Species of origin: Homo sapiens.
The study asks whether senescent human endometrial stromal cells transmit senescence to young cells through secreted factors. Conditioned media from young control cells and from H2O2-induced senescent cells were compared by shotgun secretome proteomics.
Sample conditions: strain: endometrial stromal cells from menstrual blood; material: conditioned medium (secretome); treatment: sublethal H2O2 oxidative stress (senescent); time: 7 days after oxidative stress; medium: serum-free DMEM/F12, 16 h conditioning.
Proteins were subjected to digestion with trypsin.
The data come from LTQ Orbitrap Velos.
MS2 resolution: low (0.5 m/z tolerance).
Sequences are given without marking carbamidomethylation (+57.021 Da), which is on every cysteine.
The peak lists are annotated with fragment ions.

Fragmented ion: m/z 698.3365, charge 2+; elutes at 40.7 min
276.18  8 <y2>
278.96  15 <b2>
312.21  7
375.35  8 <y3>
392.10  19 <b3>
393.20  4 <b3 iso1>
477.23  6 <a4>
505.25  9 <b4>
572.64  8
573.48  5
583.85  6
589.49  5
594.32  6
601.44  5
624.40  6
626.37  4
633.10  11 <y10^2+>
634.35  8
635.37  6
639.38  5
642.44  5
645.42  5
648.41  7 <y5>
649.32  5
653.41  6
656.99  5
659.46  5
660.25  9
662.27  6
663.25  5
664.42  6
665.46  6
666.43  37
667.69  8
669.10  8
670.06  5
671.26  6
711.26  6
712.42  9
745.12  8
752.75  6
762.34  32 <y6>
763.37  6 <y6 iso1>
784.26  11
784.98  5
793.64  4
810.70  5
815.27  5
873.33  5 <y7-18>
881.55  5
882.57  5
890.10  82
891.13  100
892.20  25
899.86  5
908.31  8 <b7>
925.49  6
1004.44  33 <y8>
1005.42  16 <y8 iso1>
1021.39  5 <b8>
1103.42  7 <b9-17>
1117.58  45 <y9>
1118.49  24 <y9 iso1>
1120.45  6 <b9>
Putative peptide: MM(+15.99)LLENCLVEK (0.70) / M(+15.99)MLLENCLVEK (0.30)
The site of the modification is ambiguous.
Source protein: Secreted frizzled-related protein 4 (SFRP4, Q6FHJ7); Residues: 265-275; Neutral mass: 1394.658 Da